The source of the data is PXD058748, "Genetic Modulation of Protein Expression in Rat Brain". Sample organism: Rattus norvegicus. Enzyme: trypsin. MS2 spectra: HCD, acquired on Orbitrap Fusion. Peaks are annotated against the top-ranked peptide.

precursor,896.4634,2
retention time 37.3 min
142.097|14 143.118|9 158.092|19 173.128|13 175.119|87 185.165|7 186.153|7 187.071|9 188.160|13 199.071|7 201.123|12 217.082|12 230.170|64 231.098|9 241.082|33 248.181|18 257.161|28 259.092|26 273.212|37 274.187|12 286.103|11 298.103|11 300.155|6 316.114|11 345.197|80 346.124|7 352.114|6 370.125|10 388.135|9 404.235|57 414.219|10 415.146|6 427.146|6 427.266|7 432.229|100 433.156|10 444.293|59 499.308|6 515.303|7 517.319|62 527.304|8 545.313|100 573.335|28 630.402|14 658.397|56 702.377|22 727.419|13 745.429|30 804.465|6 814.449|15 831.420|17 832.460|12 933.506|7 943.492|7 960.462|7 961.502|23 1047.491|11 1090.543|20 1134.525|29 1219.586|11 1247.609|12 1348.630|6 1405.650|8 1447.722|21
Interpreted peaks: 158.092 y1-NH3, 173.128 int. SL-CO, 175.119 y1, 187.071 int. EG, 199.071 int. SE-H2O, 201.123 int. SL, 217.082 int. SE, 230.170 tag ion, 231.098 int. EE-CO, 241.082 int. EE-H2O, 257.161 y2-NH3, 259.092 int. EE, 274.187 y2, 298.103 int. EEG-H2O, 300.155 int. EGL, 316.114 int. EEG, 345.197 b1, 346.124 int. SEE, 370.125 int. EEE-H2O, 388.135 int. EEE, 404.235 a2, 414.219 b2-H2O, 427.266 y4-NH3, 432.229 b2, 433.156 int. SSEE, 444.293 y4, 517.319 a3, 527.304 b3-H2O, 545.313 b3, 573.335 y5, 630.402 a4, 658.397 b4, 702.377 y6, 727.419 b5-H2O, 745.429 b5, 804.465 a6, 814.449 b6-H2O, 831.420 y7, 832.460 b6, 933.506 a7, 943.492 b7-H2O, 960.462 y8, 961.502 b7, 1047.491 y9, 1090.543 b8, 1134.525 y10, 1219.586 b9, 1247.609 y11, 1348.630 b10, 1405.650 b11, 1447.722 y13
Assignment: [TMT6plex]-DSLISSEEEEGLVR (confidence 99%)
Mods: a TMT 6/10/11-plex tag on the N-terminus | Chemical formula: C72[13C]4H127N18[15N]O30 | Theoretical neutral mass: 1790.9101 Da | Precursor error: +1.2 ppm | Explained intensity: 89% | Bonds covered: 13 of 13 | Protein's organism: Rattus norvegicus